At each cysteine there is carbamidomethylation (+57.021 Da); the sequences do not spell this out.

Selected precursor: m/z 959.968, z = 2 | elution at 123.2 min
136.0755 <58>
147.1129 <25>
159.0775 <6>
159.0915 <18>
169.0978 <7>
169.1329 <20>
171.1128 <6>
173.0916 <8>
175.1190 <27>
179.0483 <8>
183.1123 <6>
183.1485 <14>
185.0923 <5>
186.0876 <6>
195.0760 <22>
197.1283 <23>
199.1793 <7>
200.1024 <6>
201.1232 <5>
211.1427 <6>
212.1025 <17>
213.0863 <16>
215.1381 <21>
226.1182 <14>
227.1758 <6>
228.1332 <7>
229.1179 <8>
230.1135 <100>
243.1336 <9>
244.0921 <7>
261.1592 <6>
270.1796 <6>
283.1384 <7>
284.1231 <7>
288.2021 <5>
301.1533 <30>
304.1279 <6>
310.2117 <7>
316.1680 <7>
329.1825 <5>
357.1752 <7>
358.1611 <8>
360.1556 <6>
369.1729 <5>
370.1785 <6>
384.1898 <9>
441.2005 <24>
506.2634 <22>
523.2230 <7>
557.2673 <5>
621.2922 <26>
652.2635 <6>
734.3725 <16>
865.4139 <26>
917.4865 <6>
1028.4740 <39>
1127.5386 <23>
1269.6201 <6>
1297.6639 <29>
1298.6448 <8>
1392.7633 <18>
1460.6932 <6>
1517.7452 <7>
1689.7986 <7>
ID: TQATGYGLVYMLN(+0.98)EMVK
Reliability: near certain
Competing matches: none
Monoisotopic mass: 1917.9216 Da
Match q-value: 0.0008
Measured neutral mass: 1917.921 Da
Fragment matches: Imm-Y = 136.0755, y(1) = 147.1129, internal TG = 159.0775, internal GL = 171.1128, internal AT = 173.0916, internal QA = 200.1024, internal LN(+0.98)-CO = 201.1232, b(2)-H2O = 212.1025, b(2)-NH3 = 213.0863, internal LN(+0.98) = 229.1179, b(2) = 230.1135, internal GLV = 270.1796, b(3)-H2O = 283.1384, b(3)-NH3 = 284.1231, b(3) = 301.1533, internal LN(+0.98)E = 358.1611, internal MLN(+0.98) = 360.1556, b(4)-H2O = 384.1898, b(5)-H2O = 441.2005, y(4) = 506.2634, internal YMLN(+0.98) = 523.2230, y(5) = 621.2922, y(6) = 734.3725, y(7) = 865.4139, y(8) = 1028.4740, y(9) = 1127.5386, y(11) = 1297.6639, b(12) = 1298.6448, y(12) = 1460.6932, y(13) = 1517.7452, y(15) = 1689.7986

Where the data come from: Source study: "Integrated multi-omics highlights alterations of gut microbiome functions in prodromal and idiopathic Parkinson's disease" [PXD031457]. Experimental condition: organism: human gut metagenome; material: feces. Enzyme: trypsin. Note that the instrument was Q Exactive HF.